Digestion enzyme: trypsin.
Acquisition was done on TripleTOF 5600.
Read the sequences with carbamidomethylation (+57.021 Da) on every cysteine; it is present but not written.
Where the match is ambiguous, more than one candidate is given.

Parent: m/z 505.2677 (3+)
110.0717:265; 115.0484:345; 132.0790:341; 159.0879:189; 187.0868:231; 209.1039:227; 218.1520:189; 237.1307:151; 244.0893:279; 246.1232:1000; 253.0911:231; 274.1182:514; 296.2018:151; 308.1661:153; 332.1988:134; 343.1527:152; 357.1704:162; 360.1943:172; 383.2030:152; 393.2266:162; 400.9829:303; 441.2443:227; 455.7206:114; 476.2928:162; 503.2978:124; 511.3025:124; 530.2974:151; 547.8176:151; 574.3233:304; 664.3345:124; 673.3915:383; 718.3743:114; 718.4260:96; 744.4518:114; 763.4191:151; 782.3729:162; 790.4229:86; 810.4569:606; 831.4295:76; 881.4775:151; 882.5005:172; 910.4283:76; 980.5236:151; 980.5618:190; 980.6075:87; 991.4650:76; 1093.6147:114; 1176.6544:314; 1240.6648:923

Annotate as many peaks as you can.
218.1520 (y2 +AK), 574.3233 (y5 +DQL), 673.3915 (y6 +V), 810.4569 (y7 +H), 881.4775 (y8 +A), 441.2443 (y8^2+), 980.5618 (y9 +V), 1093.6147 (y10 +L), 1240.6648 (y11 +M(+15.99)), 274.1182 (b2 +SW), 246.1232 (a2), 209.1039 (internal AH), 360.1943 (internal M(+15.99)LV), 110.0717 (immonium H)

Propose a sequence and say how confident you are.
SWM(+15.99)LVAHVDQLAK, 0.99

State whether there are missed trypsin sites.
The peptide contains none.